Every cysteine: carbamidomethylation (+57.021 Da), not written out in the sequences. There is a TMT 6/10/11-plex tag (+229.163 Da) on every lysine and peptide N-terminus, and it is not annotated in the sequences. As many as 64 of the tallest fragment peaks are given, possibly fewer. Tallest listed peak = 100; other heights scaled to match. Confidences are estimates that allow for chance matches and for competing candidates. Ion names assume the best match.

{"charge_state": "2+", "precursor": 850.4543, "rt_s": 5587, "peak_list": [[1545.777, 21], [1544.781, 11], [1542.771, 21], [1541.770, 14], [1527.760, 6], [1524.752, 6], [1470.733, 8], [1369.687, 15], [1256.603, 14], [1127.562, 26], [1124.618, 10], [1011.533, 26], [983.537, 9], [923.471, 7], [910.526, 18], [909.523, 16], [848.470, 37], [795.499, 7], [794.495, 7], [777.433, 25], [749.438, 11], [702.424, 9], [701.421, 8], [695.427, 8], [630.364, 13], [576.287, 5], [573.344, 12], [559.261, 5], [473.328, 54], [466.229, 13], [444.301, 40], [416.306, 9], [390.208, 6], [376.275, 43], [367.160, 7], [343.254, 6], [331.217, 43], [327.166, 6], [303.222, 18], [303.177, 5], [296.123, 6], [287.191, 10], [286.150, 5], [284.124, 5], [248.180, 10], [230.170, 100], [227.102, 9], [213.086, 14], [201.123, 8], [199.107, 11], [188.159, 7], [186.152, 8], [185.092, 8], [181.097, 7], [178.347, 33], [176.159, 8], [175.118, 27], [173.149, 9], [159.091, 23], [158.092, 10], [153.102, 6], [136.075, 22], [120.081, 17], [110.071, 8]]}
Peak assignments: 175.118 (y1 +R), 303.177 (y3 +GA), 390.208 (y4 +S), 576.287 (y5 +W), 923.471 (y8 +AYL), 1127.562 (y10 +GF), 1256.603 (y11 +E), 1369.687 (y12 +I), 331.217 (b1 +T), 444.301 (b2 +I), 573.344 (b3 +E), 630.364 (b4 +G), 777.433 (b5 +F), 848.470 (b6 +A), 1011.533 (b7 +Y), 1124.618 (b8 +L), 158.092 (y1-NH3), 286.150 (y3-NH3), 559.261 (y5-NH3), 303.222 (a1), 416.306 (a2), 749.438 (a5), 983.537 (a7), 120.081 (Imm-F), 136.075 (Imm-Y), 159.091 (Imm-W), 230.170 (cleaved tag)
Plausible peptides:
1. TIEGFAYLWSGAR	0.99
Chemical formula: C77[13C]4H119N18[15N]O21; Mass error: +0.5 ppm; Bonds covered: 11 of 12; Observed mass: 1698.894 Da; Order taken from the database: G11-A12

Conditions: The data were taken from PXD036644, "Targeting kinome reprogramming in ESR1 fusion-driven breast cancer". Species listed for the study: Homo sapiens and Mus musculus. Sample details: material: patient-derived xenograft tumor; clinical group: ER-positive breast cancer; fraction: 04. The digest was prepared with trypsin. Spectra from LTQ Orbitrap, fragmentation method HCD.